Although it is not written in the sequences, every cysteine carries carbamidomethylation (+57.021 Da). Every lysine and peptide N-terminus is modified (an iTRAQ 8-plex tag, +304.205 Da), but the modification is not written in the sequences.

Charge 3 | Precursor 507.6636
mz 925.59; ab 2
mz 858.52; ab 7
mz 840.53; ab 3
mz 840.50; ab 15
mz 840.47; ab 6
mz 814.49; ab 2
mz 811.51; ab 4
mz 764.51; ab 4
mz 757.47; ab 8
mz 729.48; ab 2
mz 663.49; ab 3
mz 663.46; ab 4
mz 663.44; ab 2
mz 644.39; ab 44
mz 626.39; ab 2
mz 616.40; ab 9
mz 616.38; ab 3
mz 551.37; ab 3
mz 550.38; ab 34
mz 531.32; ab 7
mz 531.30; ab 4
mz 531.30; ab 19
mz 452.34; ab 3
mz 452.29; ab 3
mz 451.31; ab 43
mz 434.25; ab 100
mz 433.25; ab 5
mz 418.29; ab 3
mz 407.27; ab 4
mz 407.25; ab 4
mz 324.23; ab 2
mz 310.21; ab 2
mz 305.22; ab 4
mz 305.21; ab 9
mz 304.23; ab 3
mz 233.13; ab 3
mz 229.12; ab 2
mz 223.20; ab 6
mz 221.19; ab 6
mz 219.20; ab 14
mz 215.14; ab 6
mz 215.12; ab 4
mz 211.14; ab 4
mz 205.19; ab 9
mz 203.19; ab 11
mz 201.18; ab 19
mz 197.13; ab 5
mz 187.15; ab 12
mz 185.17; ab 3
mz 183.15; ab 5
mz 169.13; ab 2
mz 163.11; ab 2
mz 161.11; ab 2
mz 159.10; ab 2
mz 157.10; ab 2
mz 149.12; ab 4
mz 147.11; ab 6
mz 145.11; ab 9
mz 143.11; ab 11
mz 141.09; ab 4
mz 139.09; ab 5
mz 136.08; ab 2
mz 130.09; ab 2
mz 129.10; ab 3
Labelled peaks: y1 at 451.31; y2 at 550.38; y3 at 663.46; y4 at 764.51; b1 at 434.25; b2 at 531.30; b3 at 644.39; b4 at 757.47; b5 at 858.52; b5-H2O at 840.50; a3 at 616.40; a4 at 729.48; int PL at 211.14; int PLL at 324.23; whole tag at 305.21
Likeliest peptide: EPLLTLVK
Confidence: very strong
PTMs: only the fixed ones
Elemental formula: C57[13C]14H125N15[15N]2O18
Intensity explained: 54%
Cleavages seen: 7 of 7
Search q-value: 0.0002
Source protein: 26S proteasome non-ATPase regulatory subunit 2 (PSMD2, A0ABI7YNY0)
Protein positions: 182-189
Protein's organism: Felis catus
Order not shown by the fragments: none

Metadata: The specimen is from Felis catus. Sample conditions: time: 7 days post-infection. Cleaved with trypsin. Instrument for these spectra: TripleTOF 5600.